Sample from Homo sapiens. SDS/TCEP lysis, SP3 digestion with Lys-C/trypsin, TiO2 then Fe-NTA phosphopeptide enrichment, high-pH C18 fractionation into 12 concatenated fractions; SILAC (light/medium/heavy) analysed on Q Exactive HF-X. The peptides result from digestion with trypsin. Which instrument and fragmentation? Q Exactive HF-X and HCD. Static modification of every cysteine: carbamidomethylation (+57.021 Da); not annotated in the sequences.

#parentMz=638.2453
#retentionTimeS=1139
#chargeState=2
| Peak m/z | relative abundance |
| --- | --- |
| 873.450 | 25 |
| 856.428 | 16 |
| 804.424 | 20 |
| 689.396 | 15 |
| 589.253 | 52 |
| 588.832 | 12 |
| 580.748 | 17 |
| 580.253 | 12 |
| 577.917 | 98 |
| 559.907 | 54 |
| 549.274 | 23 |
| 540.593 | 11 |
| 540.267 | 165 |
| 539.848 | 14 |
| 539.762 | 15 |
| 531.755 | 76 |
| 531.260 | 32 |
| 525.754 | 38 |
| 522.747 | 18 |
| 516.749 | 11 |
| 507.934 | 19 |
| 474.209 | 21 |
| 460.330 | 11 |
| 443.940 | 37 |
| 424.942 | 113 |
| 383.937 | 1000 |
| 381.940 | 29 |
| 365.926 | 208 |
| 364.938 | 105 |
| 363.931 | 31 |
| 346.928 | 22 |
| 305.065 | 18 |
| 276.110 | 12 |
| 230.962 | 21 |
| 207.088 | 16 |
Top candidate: S[Phospho]HS[Phospho]DNDR[Label:13C(6)]FK[Label:2H(4)] (80%)
Interpreted peaks:
  207.09 b2-H3PO4
  305.07 b2
  460.33 y3
  589.25 precursor-H3PO4++
  689.40 y5
  804.42 y6
  873.45 y7-H3PO4